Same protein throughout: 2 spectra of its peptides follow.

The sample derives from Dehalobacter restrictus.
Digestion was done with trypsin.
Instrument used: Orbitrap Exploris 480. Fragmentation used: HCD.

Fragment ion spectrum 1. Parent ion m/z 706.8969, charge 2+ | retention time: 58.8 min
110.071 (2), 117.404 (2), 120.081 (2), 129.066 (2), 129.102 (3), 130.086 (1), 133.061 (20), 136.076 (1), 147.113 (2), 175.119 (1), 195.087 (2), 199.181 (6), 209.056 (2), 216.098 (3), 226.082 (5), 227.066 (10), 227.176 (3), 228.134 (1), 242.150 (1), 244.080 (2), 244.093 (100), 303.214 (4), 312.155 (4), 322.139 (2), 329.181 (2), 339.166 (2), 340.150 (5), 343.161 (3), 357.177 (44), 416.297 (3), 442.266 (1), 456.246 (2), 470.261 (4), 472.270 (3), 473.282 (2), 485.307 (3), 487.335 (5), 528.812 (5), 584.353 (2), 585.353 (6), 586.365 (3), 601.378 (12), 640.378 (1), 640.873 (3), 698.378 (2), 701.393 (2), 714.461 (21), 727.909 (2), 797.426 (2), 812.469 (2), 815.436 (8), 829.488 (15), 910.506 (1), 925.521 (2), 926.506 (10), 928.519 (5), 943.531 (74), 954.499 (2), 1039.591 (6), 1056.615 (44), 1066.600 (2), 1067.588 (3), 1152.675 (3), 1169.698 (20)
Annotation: {"y1 +K": 147.113, "y2 +R": 303.214, "y3 +L": 416.297, "y4 +A": 487.335, "y5 +N": 601.378, "y6 +I": 714.461, "y7 +D": 829.488, "y8 +N": 943.531, "y8++": 472.270, "y9 +I": 1056.615, "y9++": 528.812, "y10 +L": 1169.698, "y10++": 585.353, "b2 +DQ": 244.093, "b3 +L": 357.177, "b4 +I": 470.261, "y1-H2O": 129.102, "y1-NH3": 130.086, "y5-NH3": 584.353, "y7-NH3": 812.469, "y8-H2O": 925.521, "y8-NH3": 926.506, "y9-NH3": 1039.591, "y10-NH3": 1152.675, "y11-H2O++": 640.378, "y11-NH3++": 640.873, "b2-H2O": 226.082, "b2-NH3": 227.066, "b3-H2O": 339.166, "b3-NH3": 340.150, "a2": 216.098, "a3": 329.181, "a4": 442.266, "precursor-NH3++": 698.378, "internal LI-CO": 199.181, "internal LI": 227.176, "internal IN": 228.134, "internal QL": 242.150, "internal IND": 343.161, "internal LIND": 456.246}
ID: DQLINDINALRK - secure

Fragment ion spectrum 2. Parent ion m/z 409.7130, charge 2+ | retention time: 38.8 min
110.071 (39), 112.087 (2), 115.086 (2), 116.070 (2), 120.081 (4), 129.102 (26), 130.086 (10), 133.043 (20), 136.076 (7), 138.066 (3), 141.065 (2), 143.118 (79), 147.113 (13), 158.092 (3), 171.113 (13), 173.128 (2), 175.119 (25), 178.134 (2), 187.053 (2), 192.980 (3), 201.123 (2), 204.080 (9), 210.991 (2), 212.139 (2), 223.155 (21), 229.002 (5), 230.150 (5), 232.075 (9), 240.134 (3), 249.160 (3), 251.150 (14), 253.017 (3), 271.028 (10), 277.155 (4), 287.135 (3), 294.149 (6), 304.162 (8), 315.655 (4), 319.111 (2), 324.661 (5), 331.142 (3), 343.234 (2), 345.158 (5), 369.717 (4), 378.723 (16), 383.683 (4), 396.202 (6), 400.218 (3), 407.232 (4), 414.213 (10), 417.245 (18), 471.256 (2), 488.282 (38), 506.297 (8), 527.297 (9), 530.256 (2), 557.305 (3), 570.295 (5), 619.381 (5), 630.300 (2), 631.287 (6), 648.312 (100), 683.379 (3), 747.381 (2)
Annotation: {"y1 +R": 175.119, "y2 +E": 304.162, "y3 +L": 417.245, "y4 +A": 488.282, "y5 +C(cam)": 648.312, "y5++": 324.661, "y6 +V": 747.381, "b2 +AV": 171.113, "b3 +C(cam)": 331.142, "y1-NH3": 158.092, "y2-NH3": 287.135, "y3-NH3": 400.218, "y4-NH3": 471.256, "y5-H2O": 630.300, "y5-NH3": 631.287, "y5-H2O++": 315.655, "a2": 143.118, "internal C(cam)A-CO": 204.080, "internal C(cam)A": 232.075, "internal C(cam)AL": 345.158, "immonium R-NH3": 112.087, "immonium C(cam)": 133.043}
ID: AVC(cam)ALER - secure

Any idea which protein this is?
Quinolinate synthase (nadA, A0A857DM01).

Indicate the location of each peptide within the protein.
DQLINDINALRK (9-20), AVCALER (296-302).

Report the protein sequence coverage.
They cover 19 of 307 residues (6%).